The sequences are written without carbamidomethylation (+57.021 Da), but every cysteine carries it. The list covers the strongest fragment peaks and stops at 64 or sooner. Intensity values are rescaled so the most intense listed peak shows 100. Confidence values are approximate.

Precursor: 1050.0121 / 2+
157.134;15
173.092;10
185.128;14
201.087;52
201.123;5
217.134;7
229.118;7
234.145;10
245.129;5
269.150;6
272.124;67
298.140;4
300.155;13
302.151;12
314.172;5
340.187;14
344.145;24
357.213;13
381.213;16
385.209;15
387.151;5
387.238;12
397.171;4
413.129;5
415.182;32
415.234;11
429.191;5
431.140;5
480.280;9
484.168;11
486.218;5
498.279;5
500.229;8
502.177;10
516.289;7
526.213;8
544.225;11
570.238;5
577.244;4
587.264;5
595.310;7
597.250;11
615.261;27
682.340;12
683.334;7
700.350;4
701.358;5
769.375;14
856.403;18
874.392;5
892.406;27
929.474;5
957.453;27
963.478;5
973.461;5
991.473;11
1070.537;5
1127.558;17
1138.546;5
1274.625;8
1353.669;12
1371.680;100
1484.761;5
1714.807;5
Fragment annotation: {"234.15": "y2 +SK", "381.21": "y3 +F", "480.28": "y4 +V", "595.31": "y5 +D", "682.34": "y6 +S", "769.38": "y7 +S", "856.40": "y8 +S", "957.45": "y9 +T", "1070.54": "y10 +I", "1127.56": "y11 +G", "1274.63": "y12 +F", "1371.68": "y13 +P", "1484.76": "y14 +I", "1714.81": "y16 +DD", "201.09": "b2 +AE", "272.12": "b3 +A", "385.21": "b4 +I", "615.26": "b6 +DD", "1353.67": "y13-18", "597.25": "b6-18", "173.09": "a2", "357.21": "a4", "587.26": "a6", "157.13": "int AI-28", "185.13": "int AI", "201.12": "int ID-28", "217.13": "int PF-28", "229.12": "int ID", "245.13": "int PF", "300.16": "int AID", "302.15": "int PFG", "314.17": "int EAI", "344.15": "int IDD", "415.18": "int AIDD", "415.23": "int IPFG"}
Peptide call: AEAIDDIPFGITSSSDVFSK (confidence 0.99)
Formula: C93H143N21O34
Calculated monoisotopic mass: 2098.0106 Da
Precursor error: -0.5 ppm
Intensity explained: 74%
Backbone bonds with an ion: 16 of 19
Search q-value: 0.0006
Species: Equus caballus
Neutral mass: 2098.010 Da
Specificity: one end was not made by the enzyme
Residues whose order the peaks leave open: A1-E2, S19-K20

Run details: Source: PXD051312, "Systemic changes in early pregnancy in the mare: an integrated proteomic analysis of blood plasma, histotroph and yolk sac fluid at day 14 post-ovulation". In terms of species, the sample is from Equus caballus. Proteolytic enzyme: trypsin. Fragmentation was done with HCD.